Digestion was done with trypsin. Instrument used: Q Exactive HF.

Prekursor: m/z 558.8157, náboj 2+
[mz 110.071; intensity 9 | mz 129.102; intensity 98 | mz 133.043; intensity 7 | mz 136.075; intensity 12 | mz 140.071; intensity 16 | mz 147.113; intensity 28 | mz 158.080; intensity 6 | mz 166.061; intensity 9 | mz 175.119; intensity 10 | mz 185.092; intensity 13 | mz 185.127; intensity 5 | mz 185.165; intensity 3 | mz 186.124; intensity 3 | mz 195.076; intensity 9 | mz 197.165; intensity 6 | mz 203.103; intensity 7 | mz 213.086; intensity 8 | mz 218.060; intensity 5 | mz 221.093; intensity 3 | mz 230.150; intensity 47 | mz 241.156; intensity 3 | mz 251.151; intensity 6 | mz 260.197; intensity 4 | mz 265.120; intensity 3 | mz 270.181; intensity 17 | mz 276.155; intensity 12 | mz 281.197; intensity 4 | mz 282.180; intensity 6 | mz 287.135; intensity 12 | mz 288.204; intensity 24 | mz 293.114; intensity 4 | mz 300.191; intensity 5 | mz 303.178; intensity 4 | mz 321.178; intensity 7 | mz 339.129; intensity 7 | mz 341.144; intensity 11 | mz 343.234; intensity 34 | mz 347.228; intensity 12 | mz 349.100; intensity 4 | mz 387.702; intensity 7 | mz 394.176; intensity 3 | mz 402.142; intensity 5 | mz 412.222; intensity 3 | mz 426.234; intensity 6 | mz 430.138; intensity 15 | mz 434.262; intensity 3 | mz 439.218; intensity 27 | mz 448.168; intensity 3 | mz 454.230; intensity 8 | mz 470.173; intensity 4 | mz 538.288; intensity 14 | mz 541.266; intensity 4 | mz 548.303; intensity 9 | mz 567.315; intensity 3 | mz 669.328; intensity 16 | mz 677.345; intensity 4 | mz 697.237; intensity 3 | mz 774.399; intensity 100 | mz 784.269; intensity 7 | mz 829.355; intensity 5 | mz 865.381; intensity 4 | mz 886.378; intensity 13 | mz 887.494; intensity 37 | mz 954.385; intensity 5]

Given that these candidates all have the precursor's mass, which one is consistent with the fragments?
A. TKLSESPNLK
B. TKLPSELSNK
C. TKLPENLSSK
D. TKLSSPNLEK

C, that is, TKLPENLSSK.

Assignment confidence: confident, 99%
Labelled peaks: 774.40 [y7+] | 129.10 [y1-H2O+] | 230.15 [b2+] | 887.49 [y8+] | 343.23 [b3+] | 147.11 [y1+] | 341.14 [internal PEN] | 548.30 [y5+] | 454.23 [internal LPEN] | 321.18 [y3+] | 387.70 [y7++] | 541.27 [internal PENLS] | 677.35 [y6+] | 434.26 [y4+]
Likely interfering peptide: ETGC[Carbamidomethyl]MVYEK (2+), giving 276.16 [y2+] | 439.22 [y3+] | 538.29 [y4+] | 669.33 [y5+] | 829.36 [y6+] | 886.38 [y7+]